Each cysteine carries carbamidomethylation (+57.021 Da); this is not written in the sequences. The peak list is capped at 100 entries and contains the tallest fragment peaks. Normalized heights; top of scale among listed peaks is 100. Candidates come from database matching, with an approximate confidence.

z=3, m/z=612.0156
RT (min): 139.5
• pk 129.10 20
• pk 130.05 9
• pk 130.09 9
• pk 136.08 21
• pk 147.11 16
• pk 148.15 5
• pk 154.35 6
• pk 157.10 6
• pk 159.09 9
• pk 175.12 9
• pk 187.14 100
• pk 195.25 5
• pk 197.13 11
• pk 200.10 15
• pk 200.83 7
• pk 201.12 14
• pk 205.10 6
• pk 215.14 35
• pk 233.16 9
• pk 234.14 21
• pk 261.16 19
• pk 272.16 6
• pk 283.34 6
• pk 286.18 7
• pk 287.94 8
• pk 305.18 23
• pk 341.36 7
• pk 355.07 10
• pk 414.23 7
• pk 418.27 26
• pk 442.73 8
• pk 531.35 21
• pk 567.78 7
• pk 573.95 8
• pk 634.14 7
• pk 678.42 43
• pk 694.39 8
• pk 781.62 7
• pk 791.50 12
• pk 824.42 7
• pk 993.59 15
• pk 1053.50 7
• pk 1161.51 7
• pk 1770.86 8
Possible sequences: {"TLAQLNAETTLFIIASK": 0.99}
Mods: none; Chemical formula: C83H140N20O26; Matched intensity: 72%; Bond coverage: 11 of 16
Assignments: 147.11 (y(1)), 234.14 (y(2)), 305.18 (y(3)), 418.27 (y(4)), 531.35 (y(5)), 678.42 (y(6)), 791.50 (y(7)), 993.59 (y(9)), 215.14 (b(2)), 286.18 (b(3)), 414.23 (b(4)), 129.10 (y(1)-H2O), 130.09 (y(1)-NH3), 201.12 (y(4)-NH3 2+), 197.13 (b(2)-H2O), 694.39 (b(7)-H2O), 824.42 (b(8)-NH3), 187.14 (a(2)), 200.10 (internal AQ), 233.16 (internal LF-CO), 261.16 (internal LF), 272.16 (internal IAS)

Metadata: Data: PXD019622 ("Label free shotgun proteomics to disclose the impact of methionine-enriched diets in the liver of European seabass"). Source species: Dicentrarchus labrax. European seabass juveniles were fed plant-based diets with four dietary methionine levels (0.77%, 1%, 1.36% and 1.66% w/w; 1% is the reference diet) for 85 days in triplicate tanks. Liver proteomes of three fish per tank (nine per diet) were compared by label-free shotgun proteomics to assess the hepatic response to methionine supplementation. Sample details: material: liver; time: 85 days of feeding. Protease: trypsin. Spectra were acquired on Q Exactive.